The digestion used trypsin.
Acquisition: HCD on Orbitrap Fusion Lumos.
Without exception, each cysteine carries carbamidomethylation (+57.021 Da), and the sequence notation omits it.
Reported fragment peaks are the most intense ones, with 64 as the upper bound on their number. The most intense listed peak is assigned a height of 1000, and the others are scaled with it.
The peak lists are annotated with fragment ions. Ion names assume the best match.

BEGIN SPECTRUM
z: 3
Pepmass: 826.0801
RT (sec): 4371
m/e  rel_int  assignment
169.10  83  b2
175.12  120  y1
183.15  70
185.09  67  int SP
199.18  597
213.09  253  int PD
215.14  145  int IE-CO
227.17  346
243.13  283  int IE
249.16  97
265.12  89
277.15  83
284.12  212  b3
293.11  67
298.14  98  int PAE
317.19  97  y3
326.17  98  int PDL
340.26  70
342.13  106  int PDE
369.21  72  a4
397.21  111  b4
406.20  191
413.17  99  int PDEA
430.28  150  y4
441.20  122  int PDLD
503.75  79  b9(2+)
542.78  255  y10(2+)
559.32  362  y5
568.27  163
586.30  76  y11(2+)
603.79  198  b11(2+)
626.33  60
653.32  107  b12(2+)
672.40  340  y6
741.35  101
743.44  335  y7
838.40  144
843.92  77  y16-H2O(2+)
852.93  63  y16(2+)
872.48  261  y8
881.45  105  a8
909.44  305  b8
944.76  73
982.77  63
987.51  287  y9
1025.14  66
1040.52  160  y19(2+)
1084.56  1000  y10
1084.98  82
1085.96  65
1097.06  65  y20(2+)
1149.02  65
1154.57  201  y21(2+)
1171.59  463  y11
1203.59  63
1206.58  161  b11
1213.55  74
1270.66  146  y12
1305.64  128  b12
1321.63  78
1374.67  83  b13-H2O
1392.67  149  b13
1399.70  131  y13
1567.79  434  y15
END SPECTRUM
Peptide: APDLDLFHPAEVSPDEAIELAAR
Conf.: very strong
Elemental formula: C110H170N28O37
Monoisotopic mass: 2475.2282 Da
Precursor mass error: -3.9 ppm
Matched intensity: 75%
Bonds covered: 18 of 22
Order not shown by the fragments: A1-P2, D5-F7